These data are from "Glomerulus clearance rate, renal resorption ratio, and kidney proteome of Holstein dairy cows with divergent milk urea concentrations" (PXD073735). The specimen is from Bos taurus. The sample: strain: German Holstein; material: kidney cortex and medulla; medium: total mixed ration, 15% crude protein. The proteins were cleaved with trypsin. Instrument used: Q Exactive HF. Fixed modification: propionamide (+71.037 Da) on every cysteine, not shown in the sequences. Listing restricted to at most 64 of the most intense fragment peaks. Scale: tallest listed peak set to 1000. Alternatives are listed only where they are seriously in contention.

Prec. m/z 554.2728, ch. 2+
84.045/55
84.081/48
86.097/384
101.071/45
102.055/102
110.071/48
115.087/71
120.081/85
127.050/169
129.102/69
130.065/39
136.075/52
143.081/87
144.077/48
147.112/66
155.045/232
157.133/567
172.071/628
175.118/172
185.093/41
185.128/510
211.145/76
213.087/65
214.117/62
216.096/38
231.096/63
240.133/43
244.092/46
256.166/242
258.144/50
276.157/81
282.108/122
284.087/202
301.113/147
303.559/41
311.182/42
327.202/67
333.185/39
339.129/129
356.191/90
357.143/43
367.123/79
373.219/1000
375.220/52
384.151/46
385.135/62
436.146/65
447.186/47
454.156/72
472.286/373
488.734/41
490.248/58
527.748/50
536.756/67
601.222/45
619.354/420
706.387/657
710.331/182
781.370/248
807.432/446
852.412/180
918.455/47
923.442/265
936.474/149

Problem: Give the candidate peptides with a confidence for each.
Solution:
  GNETSFVPTR [99%]

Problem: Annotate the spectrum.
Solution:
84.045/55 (Imm-E-H2O)
84.081/48 (?)
86.097/384 (?)
101.071/45 (?)
102.055/102 (Imm-E)
110.071/48 (?)
115.087/71 (?)
120.081/85 (Imm-F)
127.050/169 (?)
129.102/69 (?)
130.065/39 (?)
136.075/52 (?)
143.081/87 (?)
144.077/48 (a(2))
147.112/66 (?)
155.045/232 (b(2)-NH3)
157.133/567 (?)
172.071/628 (b(2))
175.118/172 (y(1))
185.093/41 (?)
185.128/510 (?)
211.145/76 (?)
213.087/65 (int(ET-H2O))
214.117/62 (?)
216.096/38 (int(NE-CO))
231.096/63 (int(ET))
240.133/43 (?)
244.092/46 (int(NE))
256.166/242 (?)
258.144/50 (?)
276.157/81 (?)
282.108/122 (?)
284.087/202 (b(3)-NH3)
301.113/147 (b(3))
303.559/41 (?)
311.182/42 (?)
327.202/67 (?)
333.185/39 (?)
339.129/129 (?)
356.191/90 (y(3)-NH3)
357.143/43 (?)
367.123/79 (?)
373.219/1000 (y(3))
375.220/52 (?)
384.151/46 (b(4)-H2O)
385.135/62 (b(4)-NH3)
436.146/65 (?)
447.186/47 (?)
454.156/72 (?)
472.286/373 (y(4))
488.734/41 (?)
490.248/58 (?)
527.748/50 (?)
536.756/67 (?)
601.222/45 (?)
619.354/420 (y(5))
706.387/657 (y(6))
710.331/182 (?)
781.370/248 (?)
807.432/446 (y(7))
852.412/180 (?)
918.455/47 (?)
923.442/265 (?)
936.474/149 (y(8))
Likely co-fragmented peptide: ALAAAGYDVEK, charge 2, m/z 554.29; its peaks: y(1) 147.112, b(2) 185.128, b(3) 256.166, y(2) 276.157, b(4) 327.202, y(3) 375.220, y(4) 490.248, y(6) 710.331, y(7) 781.370, y(8) 852.412, y(9) 923.442